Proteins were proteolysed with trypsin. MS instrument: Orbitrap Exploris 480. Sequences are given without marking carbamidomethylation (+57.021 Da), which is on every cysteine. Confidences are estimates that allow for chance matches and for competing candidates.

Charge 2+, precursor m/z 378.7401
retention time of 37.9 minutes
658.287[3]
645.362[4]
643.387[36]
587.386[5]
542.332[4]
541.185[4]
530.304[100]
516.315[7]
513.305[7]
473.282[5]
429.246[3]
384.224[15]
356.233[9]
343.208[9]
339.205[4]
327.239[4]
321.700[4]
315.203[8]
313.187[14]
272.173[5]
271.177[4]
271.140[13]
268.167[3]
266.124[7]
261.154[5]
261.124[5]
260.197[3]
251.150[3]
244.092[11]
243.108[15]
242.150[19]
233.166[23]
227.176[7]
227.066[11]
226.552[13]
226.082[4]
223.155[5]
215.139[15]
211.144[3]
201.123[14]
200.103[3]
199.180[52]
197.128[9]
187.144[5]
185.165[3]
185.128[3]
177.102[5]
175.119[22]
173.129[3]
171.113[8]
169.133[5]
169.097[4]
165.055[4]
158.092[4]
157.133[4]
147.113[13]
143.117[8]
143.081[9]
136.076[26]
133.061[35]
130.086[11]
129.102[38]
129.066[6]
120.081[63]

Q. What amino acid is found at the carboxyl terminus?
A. Residue: arginine (R).

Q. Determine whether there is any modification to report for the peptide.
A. No, none.

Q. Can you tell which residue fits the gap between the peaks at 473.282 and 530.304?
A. Taking the difference yields 57.022, in agreement with glycine (G), residue mass 57.021.

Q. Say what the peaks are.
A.
ion	m/z
y1	175.119
y4	473.282
y5	530.304
y6	643.387
b2	227.176
y1-NH3	158.092
y2-NH3	271.177
a2	199.180
internal LGA	242.150
internal GAN	243.108

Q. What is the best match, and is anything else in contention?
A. LLGANLR
Estimated confidence: 95%

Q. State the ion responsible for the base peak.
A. m/z 530.304 is due to y5, that is, the last 5 residues (GANLR), charge 1+.